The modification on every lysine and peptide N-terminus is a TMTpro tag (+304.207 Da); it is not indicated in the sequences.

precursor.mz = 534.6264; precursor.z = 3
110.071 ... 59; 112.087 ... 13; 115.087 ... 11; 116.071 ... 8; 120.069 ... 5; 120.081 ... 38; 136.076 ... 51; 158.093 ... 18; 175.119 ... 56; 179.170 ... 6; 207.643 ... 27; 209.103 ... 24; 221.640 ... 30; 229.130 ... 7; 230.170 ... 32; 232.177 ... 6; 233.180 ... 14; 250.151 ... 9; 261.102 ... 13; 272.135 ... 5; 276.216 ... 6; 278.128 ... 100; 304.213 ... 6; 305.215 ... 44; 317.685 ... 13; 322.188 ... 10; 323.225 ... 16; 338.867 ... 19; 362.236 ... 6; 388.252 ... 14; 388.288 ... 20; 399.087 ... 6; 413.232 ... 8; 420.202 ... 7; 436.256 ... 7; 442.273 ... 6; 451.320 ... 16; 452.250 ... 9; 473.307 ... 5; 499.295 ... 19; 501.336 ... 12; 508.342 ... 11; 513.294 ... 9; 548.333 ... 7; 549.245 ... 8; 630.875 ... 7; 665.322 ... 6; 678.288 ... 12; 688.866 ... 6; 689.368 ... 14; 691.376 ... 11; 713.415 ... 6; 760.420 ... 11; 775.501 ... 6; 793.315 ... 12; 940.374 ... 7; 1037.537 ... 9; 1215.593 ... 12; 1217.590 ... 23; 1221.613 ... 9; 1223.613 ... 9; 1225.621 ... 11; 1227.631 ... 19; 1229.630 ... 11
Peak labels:
immonium R-NH3 112.087
y1-NH3 158.093
y1 175.119
y2-NH3 261.102
y2 278.128
tag ion 305.215
y4^2+ 413.232
b1 452.250
b2-CH4SO 501.336
p-CH4SO^3+ 513.294
b4-CH4SO 713.415
int PDKD 760.420
y6 1037.537
Putative peptide: M[Oxidation]LPDKDCR (prob. 99%)
Modified residues: oxidation on M1 | Formula: C55[13C]14H118N14[15N]4O20S2 | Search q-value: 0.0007 | Protein: Cofilin-1 (CFL1, P23528) | Stretches of unproven order: P3-D4, K5-D6

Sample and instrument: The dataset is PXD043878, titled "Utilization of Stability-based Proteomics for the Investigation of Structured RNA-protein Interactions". Species of origin: Homo sapiens. Experimental condition: strain: LNCaP; material: nuclear lysate. The digesting enzyme was trypsin. The measurements used Orbitrap Exploris 480 as the mass spectrometer and HCD for fragmentation.